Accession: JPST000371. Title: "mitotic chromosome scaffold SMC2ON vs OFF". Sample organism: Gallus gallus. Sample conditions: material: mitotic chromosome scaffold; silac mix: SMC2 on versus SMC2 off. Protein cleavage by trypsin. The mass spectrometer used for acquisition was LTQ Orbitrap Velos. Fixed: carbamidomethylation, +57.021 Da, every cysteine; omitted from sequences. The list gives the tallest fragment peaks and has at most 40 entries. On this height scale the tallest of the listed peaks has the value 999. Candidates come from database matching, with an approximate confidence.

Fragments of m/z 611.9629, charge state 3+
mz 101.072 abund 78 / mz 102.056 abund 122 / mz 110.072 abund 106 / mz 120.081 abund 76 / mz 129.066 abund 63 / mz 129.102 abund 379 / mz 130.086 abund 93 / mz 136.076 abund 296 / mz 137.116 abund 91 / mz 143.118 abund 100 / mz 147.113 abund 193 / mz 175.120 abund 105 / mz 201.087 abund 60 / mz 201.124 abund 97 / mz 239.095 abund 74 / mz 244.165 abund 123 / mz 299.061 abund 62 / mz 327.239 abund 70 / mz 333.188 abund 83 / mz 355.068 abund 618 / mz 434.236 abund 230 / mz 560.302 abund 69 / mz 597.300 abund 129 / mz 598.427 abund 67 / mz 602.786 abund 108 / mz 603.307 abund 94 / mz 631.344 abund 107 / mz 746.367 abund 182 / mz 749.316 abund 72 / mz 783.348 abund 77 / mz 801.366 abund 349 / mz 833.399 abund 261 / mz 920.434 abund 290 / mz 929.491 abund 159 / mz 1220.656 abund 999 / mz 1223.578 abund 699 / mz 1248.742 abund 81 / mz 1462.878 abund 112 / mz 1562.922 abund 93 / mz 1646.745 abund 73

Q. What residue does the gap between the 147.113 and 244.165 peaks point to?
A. The gap is 97.052, which matches proline (P), residue mass 97.053.

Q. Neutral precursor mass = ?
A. Mass (neutral) 1832.867 Da, computed as (m/z − 1.00728) × 3.

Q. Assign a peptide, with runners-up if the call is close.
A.
  EKVEAEDLSSDAQTSPK [very high, 99%]

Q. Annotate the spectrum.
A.
* 147.11 = y_1
* 244.17 = y_2
* 560.30 = y_5
* 631.34 = y_6
* 746.37 = y_7
* 833.40 = y_8
* 920.43 = y_9
* 801.37 = b_7
* 129.10 = y_1-H2O
* 130.09 = y_1-NH3
* 783.35 = b_7-H2O
* 102.06 = a_1
* 101.07 = immonium Q

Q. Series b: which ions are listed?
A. b7.

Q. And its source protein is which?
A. Lysine-specific demethylase 5A (KDM5A, F1NN75), residues 190 to 206; it is shared, with other genes numbering 1.

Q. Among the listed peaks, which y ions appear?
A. y1, y2, y5, y6, y7, y8 and y9.